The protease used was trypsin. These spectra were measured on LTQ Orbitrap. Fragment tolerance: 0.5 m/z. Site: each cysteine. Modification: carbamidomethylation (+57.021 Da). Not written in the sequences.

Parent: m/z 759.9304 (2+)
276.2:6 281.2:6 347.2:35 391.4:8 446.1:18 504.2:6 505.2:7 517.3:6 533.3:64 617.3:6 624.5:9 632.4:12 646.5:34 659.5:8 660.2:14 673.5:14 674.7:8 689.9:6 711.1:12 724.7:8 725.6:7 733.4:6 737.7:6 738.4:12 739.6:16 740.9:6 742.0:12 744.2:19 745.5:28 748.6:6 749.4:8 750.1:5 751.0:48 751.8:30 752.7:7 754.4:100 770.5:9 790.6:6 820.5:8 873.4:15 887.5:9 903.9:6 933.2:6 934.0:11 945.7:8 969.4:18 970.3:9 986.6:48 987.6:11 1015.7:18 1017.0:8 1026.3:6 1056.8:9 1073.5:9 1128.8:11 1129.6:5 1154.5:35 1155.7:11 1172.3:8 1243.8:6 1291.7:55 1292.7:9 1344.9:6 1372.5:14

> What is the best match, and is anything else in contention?
1. NIYLQQLLSVAEK, 0.99

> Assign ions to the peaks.
y2 (276.2), y3 (347.2), b3 (391.4), y4 (446.1), b4 (504.2), y5 (533.3), b5 (632.4), y6 (646.5), prec-H2O++ (751.0), b7 (873.4), y8 (887.5), b8-NH3 (969.4), b8-NH3 isotope (970.3), b8 (986.6), b8 isotope (987.6), y9 (1015.7), b9 (1073.5), y10 (1128.8), b11 (1243.8), y11 (1291.7), y11 isotope (1292.7), a12 (1344.9), b12 (1372.5)

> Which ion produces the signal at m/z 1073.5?
You are looking at b9 at m/z 1073.5, which corresponds to the first 9 residues (NIYLQQLLS), charge 1+.

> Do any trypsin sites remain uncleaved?
Missed cleavages: none.